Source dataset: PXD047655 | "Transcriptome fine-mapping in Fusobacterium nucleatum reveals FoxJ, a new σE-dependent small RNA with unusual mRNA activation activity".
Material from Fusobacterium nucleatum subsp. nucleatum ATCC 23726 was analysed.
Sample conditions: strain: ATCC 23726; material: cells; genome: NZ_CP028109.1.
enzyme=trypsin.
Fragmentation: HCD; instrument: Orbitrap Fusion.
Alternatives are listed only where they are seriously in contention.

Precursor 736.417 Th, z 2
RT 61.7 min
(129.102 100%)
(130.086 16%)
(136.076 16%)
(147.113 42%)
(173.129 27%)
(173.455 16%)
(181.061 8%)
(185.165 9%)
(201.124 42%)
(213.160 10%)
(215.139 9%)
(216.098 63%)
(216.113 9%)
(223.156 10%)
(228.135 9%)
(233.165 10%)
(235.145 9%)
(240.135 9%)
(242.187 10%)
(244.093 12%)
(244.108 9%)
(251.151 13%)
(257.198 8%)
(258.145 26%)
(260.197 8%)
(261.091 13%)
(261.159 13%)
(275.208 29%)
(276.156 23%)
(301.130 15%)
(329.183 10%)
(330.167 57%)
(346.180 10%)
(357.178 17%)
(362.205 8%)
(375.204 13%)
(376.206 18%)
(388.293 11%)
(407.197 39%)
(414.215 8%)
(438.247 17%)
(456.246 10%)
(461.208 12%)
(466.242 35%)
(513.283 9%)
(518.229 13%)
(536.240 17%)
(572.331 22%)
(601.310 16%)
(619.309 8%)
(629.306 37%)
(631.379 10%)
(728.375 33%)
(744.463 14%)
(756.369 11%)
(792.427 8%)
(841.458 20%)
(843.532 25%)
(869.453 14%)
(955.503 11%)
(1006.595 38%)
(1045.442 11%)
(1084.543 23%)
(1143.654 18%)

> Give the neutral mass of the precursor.
It is 1470.819 Da, since (m/z − 1.00728) × 2 gives that value.

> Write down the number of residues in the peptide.
It contains 12 residues.

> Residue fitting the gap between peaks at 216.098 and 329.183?
The separation is 113.085, consistent with leucine or isoleucine (L/I) at residue mass 113.084.

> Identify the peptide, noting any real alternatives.
SQLHYVINELKK
Chance of being right: 0.99
Could also be: none close

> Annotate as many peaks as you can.
147.113 [y1], 275.208 [y2], 388.293 [y3], 631.379 [y5], 744.463 [y6], 843.532 [y7], 1006.595 [y8], 1143.654 [y9], 572.331 [y9^2], 216.098 [b2], 329.183 [b3], 466.242 [b4], 629.306 [b5], 728.375 [b6], 841.458 [b7], 955.503 [b8], 1084.543 [b9], 129.102 [y1-18], 130.086 [y1-17], 257.198 [y2-18], 438.247 [a4], 601.310 [a5], 357.178 [int INE], 414.215 [int LHY], 456.246 [int VINE], 513.283 [int LHYV], 136.076 [Y immonium]